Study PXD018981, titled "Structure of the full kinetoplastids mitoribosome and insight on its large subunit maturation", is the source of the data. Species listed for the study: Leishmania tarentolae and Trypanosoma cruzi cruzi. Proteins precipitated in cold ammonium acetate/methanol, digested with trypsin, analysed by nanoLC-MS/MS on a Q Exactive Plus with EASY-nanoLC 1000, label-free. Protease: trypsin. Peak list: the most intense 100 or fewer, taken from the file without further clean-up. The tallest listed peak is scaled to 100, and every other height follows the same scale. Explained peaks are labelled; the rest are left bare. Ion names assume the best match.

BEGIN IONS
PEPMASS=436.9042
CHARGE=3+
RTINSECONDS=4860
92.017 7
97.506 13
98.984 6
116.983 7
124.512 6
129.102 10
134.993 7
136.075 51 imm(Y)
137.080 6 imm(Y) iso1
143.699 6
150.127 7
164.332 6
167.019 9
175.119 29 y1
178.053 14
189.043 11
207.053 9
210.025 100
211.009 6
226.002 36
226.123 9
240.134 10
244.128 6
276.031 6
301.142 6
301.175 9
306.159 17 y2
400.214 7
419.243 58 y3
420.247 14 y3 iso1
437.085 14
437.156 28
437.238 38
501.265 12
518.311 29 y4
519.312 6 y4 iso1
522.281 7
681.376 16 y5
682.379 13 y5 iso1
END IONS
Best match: VEKDGVYVLMR
Probability: 99%
Monoisotopic mass: 1307.6908 Da; Order not fixed by the main ion series: V1-V6